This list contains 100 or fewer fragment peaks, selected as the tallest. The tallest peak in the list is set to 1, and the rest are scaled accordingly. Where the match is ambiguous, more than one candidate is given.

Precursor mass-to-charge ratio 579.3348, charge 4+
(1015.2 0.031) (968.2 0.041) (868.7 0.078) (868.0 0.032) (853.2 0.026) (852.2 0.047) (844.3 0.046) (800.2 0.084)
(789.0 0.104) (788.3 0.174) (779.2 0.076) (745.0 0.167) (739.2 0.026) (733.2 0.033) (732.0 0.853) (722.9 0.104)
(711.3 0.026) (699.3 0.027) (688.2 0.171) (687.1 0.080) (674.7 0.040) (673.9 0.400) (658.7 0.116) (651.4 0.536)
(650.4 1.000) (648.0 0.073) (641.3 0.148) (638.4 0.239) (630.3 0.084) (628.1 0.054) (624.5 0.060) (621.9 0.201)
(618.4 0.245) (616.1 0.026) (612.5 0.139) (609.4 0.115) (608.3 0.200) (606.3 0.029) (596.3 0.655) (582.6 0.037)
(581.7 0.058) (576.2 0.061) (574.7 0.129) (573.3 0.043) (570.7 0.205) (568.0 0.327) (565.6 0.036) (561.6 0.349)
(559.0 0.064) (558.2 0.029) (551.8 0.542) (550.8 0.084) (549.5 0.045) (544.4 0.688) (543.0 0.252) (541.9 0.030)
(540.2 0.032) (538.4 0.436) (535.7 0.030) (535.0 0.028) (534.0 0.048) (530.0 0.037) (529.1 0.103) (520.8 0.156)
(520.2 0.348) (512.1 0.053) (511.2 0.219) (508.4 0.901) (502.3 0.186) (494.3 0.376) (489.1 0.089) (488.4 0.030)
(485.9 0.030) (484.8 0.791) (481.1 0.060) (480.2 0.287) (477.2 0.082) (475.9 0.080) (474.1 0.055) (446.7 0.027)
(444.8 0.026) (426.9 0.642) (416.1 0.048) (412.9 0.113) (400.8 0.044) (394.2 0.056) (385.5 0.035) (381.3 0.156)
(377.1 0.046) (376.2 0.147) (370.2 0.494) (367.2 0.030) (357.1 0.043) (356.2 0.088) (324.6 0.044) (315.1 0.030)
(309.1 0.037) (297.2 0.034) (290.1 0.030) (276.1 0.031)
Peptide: (+229.16)-IHVC(+57.02)LYFIAPTGHSLK(+229.16)
Chance of being right: 99%
Not ruled out: none
Theoretical neutral mass: 2313.3073 Da
Mass error: +1.2 ppm
Cleavages seen: 8 of 15
Protein match: Septin-6 (Septin6, Q9R1T4)
Observed mass: 2313.310 Da
Matched peaks:
- b4++, 370.2
- y1, 376.2
- y1 isotope, 377.1
- b5++, 426.9
- b2, 480.2
- b2 isotope, 481.1
- y7++, 484.8
- y2, 489.1
- b6++, 508.4
- y8++, 520.2
- y14+++, 612.5
- b8++, 638.4
- y10++, 650.4
- b9++, 673.9
- b10++ or y11-H2O++, 722.9
- y11++, 732.0

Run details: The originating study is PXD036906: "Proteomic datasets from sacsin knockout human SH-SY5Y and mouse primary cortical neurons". Organism(s): Mus musculus. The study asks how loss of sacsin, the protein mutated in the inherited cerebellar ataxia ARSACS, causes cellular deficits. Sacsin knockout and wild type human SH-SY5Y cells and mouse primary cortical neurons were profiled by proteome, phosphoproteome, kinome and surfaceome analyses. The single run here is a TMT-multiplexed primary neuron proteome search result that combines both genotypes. Digestion protease: trypsin. Fragment ions were generated by CID. Fragment m/z values are accurate only to about 0.5.